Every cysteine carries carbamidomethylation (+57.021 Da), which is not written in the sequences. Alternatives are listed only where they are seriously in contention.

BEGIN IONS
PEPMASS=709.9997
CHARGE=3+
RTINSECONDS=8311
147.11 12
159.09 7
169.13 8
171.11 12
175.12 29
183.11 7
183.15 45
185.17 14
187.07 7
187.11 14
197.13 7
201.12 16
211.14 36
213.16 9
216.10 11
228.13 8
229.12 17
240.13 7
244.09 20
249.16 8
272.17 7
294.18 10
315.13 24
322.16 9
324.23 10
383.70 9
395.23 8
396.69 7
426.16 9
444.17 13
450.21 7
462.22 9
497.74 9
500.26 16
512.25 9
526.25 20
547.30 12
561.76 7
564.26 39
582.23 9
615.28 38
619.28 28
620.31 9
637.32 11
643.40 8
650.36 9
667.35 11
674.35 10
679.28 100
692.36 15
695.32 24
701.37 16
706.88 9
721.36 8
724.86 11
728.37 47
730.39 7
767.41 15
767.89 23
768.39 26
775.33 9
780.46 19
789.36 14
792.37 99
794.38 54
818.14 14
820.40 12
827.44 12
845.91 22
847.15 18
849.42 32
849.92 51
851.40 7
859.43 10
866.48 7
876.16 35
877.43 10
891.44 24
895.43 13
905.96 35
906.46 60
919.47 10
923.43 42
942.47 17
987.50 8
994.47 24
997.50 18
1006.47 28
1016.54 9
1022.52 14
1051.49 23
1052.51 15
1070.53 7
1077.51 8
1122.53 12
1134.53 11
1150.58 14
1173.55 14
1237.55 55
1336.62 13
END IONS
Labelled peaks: 175.12 [y1 +R] | 322.16 [y2 +M(+15.99)] | 450.21 [y3 +Q] | 564.26 [y4 +N] | 679.28 [y5 +D] | 792.37 [y6 +L] | 396.69 [y6 2+] | 891.44 [y7 +V] | 1006.47 [y8 +D] | 1077.51 [y9 +A] | 1134.53 [y10 +G] | 582.23 [b4] | 695.32 [b5 +L] | 794.38 [b6 +V] | 923.43 [b7 +E] | 462.22 [b7 2+] | 994.47 [b8 +A] | 497.74 [b8 2+] | 1051.49 [b9 +G] | 526.25 [b9 2+] | 1122.53 [b10 +A] | 561.76 [b10 2+] | 1237.55 [b11 +D] | 619.28 [b11 2+] | 1336.62 [b12 +V] | 500.26 [y4-CH4SO] | 615.28 [y5-CH4SO] | 728.37 [y6-CH4SO] | 775.33 [y6-NH3] | 827.44 [y7-CH4SO] | 942.47 [y8-CH4SO] | 1070.53 [y10-CH4SO] | 730.39 [b6-CH4SO] | 859.43 [b7-CH4SO] | 895.43 [a7] | 244.09 [int(GAD)] | 315.13 [int(AGAD)]
Top candidate: YRDM(+15.99)LVEAGADVLDNQM(+15.99)R
Conf.: 99%
Competing matches: none in contention
Formula: C87H142N26O32S2
Calculated monoisotopic mass: 2126.9725 Da
Precursor error: +2.2 ppm
Bonds covered: 14 of 17
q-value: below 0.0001
Stretches of unproven order: Y1-M4

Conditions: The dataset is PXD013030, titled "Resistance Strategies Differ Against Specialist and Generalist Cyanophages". Recorded for this sample: organism: Synechococcus; treatment: cyanophage infection. Digestion of the proteins employed trypsin. The mass spectrometer used was Q Exactive, with HCD as the fragmentation method.